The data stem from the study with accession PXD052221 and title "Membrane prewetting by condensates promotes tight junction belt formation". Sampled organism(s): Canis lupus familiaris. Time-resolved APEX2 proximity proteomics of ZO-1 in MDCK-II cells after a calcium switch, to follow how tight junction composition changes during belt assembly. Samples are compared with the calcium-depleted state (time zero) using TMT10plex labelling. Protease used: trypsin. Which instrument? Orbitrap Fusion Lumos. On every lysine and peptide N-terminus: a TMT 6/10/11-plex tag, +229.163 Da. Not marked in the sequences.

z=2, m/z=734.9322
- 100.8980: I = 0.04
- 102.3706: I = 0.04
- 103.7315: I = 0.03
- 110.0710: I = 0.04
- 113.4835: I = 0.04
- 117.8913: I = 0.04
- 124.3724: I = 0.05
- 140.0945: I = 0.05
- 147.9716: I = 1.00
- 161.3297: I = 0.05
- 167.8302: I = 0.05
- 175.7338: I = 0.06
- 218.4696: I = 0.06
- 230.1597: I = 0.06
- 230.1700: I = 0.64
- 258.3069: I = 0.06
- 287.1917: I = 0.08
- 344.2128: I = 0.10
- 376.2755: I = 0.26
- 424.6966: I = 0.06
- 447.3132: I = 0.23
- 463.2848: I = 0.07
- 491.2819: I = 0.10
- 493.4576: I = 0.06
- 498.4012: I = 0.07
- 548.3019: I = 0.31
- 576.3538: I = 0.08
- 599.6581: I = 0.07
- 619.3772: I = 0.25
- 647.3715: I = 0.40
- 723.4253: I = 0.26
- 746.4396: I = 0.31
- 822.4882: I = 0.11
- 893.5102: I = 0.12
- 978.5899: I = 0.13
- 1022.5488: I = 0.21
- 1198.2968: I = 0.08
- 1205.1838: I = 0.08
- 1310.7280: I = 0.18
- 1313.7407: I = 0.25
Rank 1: GGFGVVFEAK 99%
Modifications: only the fixed ones
Formula: C64[13C]8H111N13[15N]2O17
Calculated monoisotopic mass: 1467.8491 Da
Share of listed intensity explained: 59%
Backbone bonds with an ion: 9 of 9
Measured neutral mass: 1467.850 Da
Annotation: 230.1700 whole tag | 287.1917 b1 | 344.2128 b2 | 376.2755 y1 | 447.3132 y2 | 463.2848 a3 | 491.2819 b3 | 548.3019 b4 | 576.3538 y3 | 619.3772 a5 | 647.3715 b5 | 723.4253 y4 | 746.4396 b6 | 822.4882 y5 | 893.5102 b7 | 978.5899 y7 | 1022.5488 b8